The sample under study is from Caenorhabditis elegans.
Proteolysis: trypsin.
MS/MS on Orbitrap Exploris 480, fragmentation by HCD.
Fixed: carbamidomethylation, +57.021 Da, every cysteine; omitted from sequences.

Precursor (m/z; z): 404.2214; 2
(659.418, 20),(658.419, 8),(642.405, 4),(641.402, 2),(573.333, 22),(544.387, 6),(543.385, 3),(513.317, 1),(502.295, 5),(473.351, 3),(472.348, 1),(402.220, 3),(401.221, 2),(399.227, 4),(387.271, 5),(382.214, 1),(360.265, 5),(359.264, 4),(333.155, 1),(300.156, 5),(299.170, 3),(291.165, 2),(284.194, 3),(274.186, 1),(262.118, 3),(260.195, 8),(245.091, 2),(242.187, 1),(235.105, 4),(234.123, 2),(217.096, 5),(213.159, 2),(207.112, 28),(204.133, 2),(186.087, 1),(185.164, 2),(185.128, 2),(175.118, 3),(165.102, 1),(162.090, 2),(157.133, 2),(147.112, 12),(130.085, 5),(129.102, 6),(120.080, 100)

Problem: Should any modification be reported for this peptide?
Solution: No, none to report.

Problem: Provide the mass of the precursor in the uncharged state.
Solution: The expression (m/z − 1.00728) × 2 evaluates to 806.428 Da.

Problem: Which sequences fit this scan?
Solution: SFADLVR, 85%; SFADIVR, 10%

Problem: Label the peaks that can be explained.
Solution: 175.118 y1, 274.186 y2, 387.271 y3, 502.295 y4, 573.333 y5, 235.105 b2, 217.096 b2-H2O, 207.112 a2, 185.164 internal LV-CO, 213.159 internal LV, 300.156 internal ADL, 120.080 imm F